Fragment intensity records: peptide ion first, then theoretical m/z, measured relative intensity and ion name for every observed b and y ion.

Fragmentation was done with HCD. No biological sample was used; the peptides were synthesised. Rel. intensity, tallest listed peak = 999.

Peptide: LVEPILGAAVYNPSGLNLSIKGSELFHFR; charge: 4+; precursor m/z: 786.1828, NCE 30
951.515;999 <y17++>
213.160;397 <b2>
634.679;358 <y17+++>
1008.537;284 <y18++>
1090.068;229 <y19++>
864.519;229 <b9>
342.202;179 <b3>
859.473;170 <y15++>
963.587;121 <b10>
793.482;92 <b8>
934.176;91 <y26+++>
992.495;91 <y8>
672.694;77 <y18+++>
774.420;69 <y13++>
665.423;63 <b6>
1139.603;61 <y20++>
1239.150;50 <y23++>
175.119;42 <y1>
552.339;39 <b5>
1295.693;38 <y24++>
1175.121;37 <y21++>
1120.590;36 <y9>
719.399;36 <y5>
606.315;34 <y4>
322.187;34 <y2>
660.857;33 <y11++>
459.246;33 <y3>
1320.706;30 <y11>
560.799;30 <y9++>
830.962;29 <y14++>
617.341;28 <y10++>
848.441;27 <y6>
439.255;25 <b4>
717.399;25 <y12++>
1233.674;22 <y10>
727.048;11 <y19+++>

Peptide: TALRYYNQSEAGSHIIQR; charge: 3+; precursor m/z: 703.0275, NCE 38
810.458;999 <y7>
881.495;990 <y8>
882.447;969 <b7>
529.346;844 <y4>
416.262;731 <y3>
1010.538;634 <y9>
175.119;448 <y1>
173.092;429 <b2>
1097.570;395 <y10>
666.405;382 <y5>
768.404;381 <b6>
333.706;376 <y5++>
303.174;301 <b5++>
303.178;301 <y2>
442.277;301 <b4>
753.437;301 <y6>
441.251;250 <y8++>
605.341;180 <b5>
1226.580;167 <b10>
505.756;140 <b8++>
441.727;138 <b7++>
405.733;117 <y7++>
549.272;110 <b9++>
549.289;110 <y10++>
1441.671;53 <b13>
967.995;52 <y16++>

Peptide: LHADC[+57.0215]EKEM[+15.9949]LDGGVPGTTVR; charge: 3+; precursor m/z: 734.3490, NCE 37
630.357;999 <y6>
251.150;689 <b2>
843.468;448 <y9>
958.495;294 <y10>
315.682;142 <y6++>
1071.579;138 <y11>
175.119;135 <y1>
322.187;111 <b3>
533.304;110 <y5>
786.447;64 <y8>
726.288;52 <b6>
729.425;43 <y7>
565.734;37 <b9++>
854.383;32 <b7>
375.235;31 <y3>
437.214;29 <b4>
738.380;28 <y14++>
1218.615;28 <y12>
975.948;27 <y18++>
476.283;23 <y4>
597.245;20 <b5>
882.916;20 <y16++>
274.187;20 <y2>
1347.657;18 <y13>
983.425;16 <b8>
492.216;13 <b8++>

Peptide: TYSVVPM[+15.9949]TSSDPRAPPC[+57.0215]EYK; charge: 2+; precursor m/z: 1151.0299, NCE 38
1117.546;999 <y9>
265.118;233 <b2>
352.150;228 <b3>
793.355;111 <y6>
310.176;50 <y2>
451.219;47 <b4>
696.302;47 <y5>
794.375;25 <b7>
864.392;21 <y7>
876.390;20 <y15++>
895.423;16 <b8>
147.113;13 <y1>

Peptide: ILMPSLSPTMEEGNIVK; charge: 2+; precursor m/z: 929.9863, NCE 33
1117.556;999 <y10>
227.175;991 <b2>
1204.588;553 <y11>
1501.757;521 <y14>
751.382;393 <y14++>
1404.704;152 <y13>
530.330;149 <y5>
559.282;145 <y10++>
1317.672;135 <y12>
659.372;124 <y6>
788.415;112 <y7>
816.902;105 <y15++>
246.181;93 <y2>
919.455;92 <y8>
147.113;74 <y1>
1020.503;74 <y9>
602.798;59 <y11++>
358.216;53 <b3>
1632.797;38 <y15>
542.301;29 <b5>
473.308;26 <y4>
359.265;24 <y3>
655.385;16 <b6>
455.269;12 <b4>

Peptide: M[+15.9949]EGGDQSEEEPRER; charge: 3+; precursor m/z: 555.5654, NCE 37
694.805;999 <y12++>
580.271;650 <y9++>
279.161;485 <y4++>
516.241;442 <y8++>
666.295;306 <y11++>
557.315;248 <y4>
175.119;218 <y1>
759.327;206 <y13++>
408.204;196 <y6++>
637.784;161 <y10++>
472.725;120 <y7++>
343.683;119 <y5++>
277.085;113 <b2>
304.162;48 <y2>
334.107;39 <b3>
815.401;30 <y6>
1031.475;24 <y8>
944.443;14 <y7>
506.155;8 <b5>
391.128;6 <b4>
460.263;5 <y3>